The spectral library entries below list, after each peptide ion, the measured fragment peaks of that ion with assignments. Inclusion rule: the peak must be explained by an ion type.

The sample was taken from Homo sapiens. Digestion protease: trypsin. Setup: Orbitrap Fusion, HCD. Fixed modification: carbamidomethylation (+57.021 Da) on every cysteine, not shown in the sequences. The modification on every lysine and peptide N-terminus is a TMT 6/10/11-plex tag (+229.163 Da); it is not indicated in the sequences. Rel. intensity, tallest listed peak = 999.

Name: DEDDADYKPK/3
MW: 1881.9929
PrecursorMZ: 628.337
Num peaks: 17
136.075 65 imm Y
230.169 916 cleaved tag
345.196 143 b1
376.275 185 y1
415.797 61 y3(2+)
446.242 71 a2
473.327 695 y2
474.238 80 b2
497.327 999 y4(2+)
521.328 131 int YK
589.263 194 b3
590.363 131 y6(2+)
704.289 410 b4
705.845 89 b8(2+)
775.331 107 b5
890.355 652 b6
1053.420 77 b7
Probability: 99%

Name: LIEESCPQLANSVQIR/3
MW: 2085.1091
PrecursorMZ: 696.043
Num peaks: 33
133.043 734 imm C(cam)
158.092 96 y1-17
175.118 430 y1
198.123 177 int PQ-28
226.118 910 int PQ
230.170 315 cleaved tag
288.204 100 y2
315.259 102 a1
339.202 141 int PQL
343.253 406 b1
416.260 130 y3
456.337 562 b2
515.329 112 y4
585.380 612 b3
602.359 230 y5
686.427 155 a4
699.379 84 y6-17
714.422 816 b4
716.404 636 y6
770.411 124 y7-17
773.461 109 a5
783.443 387 b5-18
787.440 999 y7
801.454 627 b5
883.502 84 y8-17
900.524 695 y8
933.489 580 a6
943.472 162 b6-18
961.483 629 b6
1011.558 227 y9-17
1028.582 160 y9
1125.631 472 y10
1186.597 99 b8
Probability: 99%

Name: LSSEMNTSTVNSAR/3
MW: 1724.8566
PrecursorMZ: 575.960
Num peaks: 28
158.092 76 y1-17
175.118 230 y1
202.081 40 int NS
230.169 157 cleaved tag
246.091 48 int MN
246.156 64 y2
315.259 57 a1
316.163 51 y3-17
333.188 84 y3
343.252 140 b1
430.204 103 y4-17
430.285 139 b2
447.230 351 y4
489.320 82 a3
499.305 123 b3-18
517.317 259 b3
546.298 318 y5
618.365 292 a4
628.344 65 b4-18
646.359 999 b4
647.351 596 y6
734.376 357 y7
749.406 96 a5
777.401 360 b5
835.424 139 y8
891.439 167 b6
931.456 75 y9-18
949.471 66 y9
Probability: 99%